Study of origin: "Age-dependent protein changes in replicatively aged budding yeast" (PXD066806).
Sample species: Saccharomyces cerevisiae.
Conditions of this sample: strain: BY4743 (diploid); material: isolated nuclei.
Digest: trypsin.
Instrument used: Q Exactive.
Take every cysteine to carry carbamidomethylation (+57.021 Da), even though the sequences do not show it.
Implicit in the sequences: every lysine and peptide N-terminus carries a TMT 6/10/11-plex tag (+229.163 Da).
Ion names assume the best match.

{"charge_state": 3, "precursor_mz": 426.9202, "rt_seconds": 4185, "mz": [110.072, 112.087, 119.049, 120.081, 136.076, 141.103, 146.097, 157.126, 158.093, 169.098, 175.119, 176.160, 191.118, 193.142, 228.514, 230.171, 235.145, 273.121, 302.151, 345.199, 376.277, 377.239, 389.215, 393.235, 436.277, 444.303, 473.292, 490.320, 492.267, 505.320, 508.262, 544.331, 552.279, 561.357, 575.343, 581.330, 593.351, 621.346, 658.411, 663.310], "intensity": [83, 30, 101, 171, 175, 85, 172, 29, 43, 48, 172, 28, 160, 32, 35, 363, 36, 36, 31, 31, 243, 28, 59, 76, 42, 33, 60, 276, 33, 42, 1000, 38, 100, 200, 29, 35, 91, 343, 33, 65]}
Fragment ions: 376.277 y(1), 490.320 y(2), 561.357 y(3), 658.411 y(4), 393.235 b(1), 508.262 b(2), 621.346 b(3), 473.292 y(2)-NH3, 544.331 y(3)-NH3, 593.351 a(3), 141.103 int. PA-CO, 169.098 int. PA, 136.076 Y immonium, 230.171 tag ion
Top hit: YDLPANK (confidence 99%)
Cleavages seen: 6 of 6; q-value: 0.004; Peptide ends: one end was not made by the enzyme; Residues the ladder does not order: none